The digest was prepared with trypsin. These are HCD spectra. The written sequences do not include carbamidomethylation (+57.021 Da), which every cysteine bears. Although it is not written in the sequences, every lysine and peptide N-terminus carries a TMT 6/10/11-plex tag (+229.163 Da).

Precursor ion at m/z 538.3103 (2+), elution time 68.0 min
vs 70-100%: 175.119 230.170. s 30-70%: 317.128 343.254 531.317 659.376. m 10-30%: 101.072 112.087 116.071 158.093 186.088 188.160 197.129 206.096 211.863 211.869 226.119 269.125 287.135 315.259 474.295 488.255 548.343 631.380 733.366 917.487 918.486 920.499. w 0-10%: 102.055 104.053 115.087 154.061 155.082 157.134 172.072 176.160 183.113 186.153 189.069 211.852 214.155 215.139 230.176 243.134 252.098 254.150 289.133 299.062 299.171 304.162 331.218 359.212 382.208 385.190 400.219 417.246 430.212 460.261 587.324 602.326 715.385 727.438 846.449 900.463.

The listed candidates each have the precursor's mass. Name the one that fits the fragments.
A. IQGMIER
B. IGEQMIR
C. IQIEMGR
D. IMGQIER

Chosen: D (IMGQIER). b and y ions matched to peaks: 6 for A, 3 for B, 3 for C and 9 for D.

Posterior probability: 0.95
Ions assigned:
* 101.072 = imm. Q
* 102.055 = imm. E
* 104.053 = imm. M
* 112.087 = imm. R-NH3
* 158.093 = y1-NH3
* 175.119 = y1
* 230.170 = tag ion
* 287.135 = y2-NH3
* 299.171 = int GQI
* 304.162 = y2
* 315.259 = a1
* 317.128 = int MGQ
* 343.254 = b1
* 400.219 = y3-NH3
* 417.246 = y3
* 430.212 = int MGQI
* 474.295 = b2
* 531.317 = b3
* 602.326 = y5
* 631.380 = a4
* 659.376 = b4
* 733.366 = y6